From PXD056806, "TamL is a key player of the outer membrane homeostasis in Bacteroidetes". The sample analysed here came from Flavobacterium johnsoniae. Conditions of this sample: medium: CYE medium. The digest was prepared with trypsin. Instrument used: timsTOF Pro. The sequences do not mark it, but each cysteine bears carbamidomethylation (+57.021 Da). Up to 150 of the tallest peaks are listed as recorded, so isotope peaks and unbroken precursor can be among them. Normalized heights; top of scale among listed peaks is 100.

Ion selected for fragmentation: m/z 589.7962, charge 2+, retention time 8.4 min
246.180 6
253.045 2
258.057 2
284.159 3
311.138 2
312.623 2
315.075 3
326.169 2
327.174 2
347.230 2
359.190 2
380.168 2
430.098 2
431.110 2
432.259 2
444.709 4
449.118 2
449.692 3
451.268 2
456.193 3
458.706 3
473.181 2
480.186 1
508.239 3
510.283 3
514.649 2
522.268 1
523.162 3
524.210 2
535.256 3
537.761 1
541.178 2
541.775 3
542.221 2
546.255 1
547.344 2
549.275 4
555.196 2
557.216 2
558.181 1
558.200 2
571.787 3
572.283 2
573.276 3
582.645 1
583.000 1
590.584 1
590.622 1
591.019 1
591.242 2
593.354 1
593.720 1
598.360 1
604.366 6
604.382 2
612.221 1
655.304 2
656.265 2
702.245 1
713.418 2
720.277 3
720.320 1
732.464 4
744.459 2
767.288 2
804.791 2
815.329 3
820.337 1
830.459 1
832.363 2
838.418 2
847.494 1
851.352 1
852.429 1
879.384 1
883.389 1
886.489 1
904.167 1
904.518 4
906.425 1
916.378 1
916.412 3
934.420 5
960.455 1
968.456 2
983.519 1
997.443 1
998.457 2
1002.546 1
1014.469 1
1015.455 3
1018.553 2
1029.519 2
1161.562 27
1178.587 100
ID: CNGDKGSITVK
ID confidence: 0.99
Molecular formula: C47H83N15O18S
Theoretical neutral mass: 1177.5761 Da
Mass error: +1.5 ppm
Bond coverage: 8 of 10
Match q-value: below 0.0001
Protein match: SprB (sprB, A1E5U5)
Residues: 287-297
Protein's organism: Flavobacterium johnsoniae
Measured neutral mass: 1177.578 Da
Marked peaks: 1178.587 p+, 246.180 y2+, 604.366 y6+, 904.518 y9+, 732.464 y7+, 1015.455 b10-NH3+, 315.075 b3-NH3+, 815.329 b8-NH3+, 547.344 y5+, 558.200 b5-NH3+, 1018.553 y10+, 258.057 b2-NH3+, 430.098 b4-NH3+, 347.230 y3+, 557.216 b5-H2O+, 832.363 b8+, 702.245 b7-NH3+, 916.378 b9-NH3+, 1014.469 b10-H2O+, 886.489 y9-H2O+, 830.459 y8-NH3+, 847.494 y8+